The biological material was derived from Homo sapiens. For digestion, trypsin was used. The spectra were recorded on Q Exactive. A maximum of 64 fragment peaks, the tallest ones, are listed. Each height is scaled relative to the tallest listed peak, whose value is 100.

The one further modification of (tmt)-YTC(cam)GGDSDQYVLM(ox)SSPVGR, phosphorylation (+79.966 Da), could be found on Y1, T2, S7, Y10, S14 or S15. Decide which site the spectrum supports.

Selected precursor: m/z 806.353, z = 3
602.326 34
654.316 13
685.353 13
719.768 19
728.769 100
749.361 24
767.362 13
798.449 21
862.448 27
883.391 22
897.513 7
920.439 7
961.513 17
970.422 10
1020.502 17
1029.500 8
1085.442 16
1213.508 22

b7 at 970.422, b8 at 1085.442 and b9 at 1213.508 can be explained by Y10 but not by S7. ion(s): y6 at 602.326, y7 at 749.361 and y8 at 862.448 | fits: Y10 | does not fit: S14. y6 at 602.326, y7 at 749.361 and y8 at 862.448: consistent with Y10, not with S15. Y10 carries the modification: (tmt)-YTC(cam)GGDSDQY(ph)VLM(ox)SSPVGR.

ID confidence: 95%
Peak assignments:
m/z 602.33: y6
m/z 862.45: y8
m/z 749.36: y7
m/z 883.39: b6
m/z 1213.51: b9
m/z 798.45: y8-CH4SO
m/z 961.51: y9
m/z 1085.44: b8
m/z 654.32: b3
m/z 970.42: b7
m/z 897.51: y9-CH4SO